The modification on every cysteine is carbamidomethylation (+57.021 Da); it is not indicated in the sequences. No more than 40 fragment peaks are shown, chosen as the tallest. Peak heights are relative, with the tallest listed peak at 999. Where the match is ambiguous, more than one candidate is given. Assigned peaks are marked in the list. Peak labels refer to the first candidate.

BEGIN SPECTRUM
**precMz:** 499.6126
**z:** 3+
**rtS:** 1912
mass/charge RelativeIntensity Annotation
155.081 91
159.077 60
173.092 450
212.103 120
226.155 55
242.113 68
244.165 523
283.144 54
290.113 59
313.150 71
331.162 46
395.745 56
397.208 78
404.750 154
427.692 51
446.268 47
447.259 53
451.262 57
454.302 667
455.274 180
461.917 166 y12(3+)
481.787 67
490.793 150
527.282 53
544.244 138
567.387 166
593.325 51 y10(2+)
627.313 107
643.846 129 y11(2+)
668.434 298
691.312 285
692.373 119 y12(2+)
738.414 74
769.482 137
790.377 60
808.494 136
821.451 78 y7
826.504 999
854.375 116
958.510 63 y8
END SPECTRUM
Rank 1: IPTNIHFQASQIK
Certainty: highly likely
Modifications: none
Molecular formula: C68H109N19O19
Precursor mass error: +0.8 ppm
Bond coverage: 5 of 12
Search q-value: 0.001
Precursor neutral mass: 1495.816 Da
Cleavage: one end was not made by the enzyme

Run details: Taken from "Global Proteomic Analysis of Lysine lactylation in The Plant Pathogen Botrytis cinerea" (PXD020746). Conditions of this sample: organism: Botrytis cinerea; strain: B05.10; material: mycelium; genotype: wild type; medium: YEPD; extract: anti-lactyllysine enriched tryptic peptides. Protease for the digest: trypsin. Acquired on Q Exactive HF with HCD.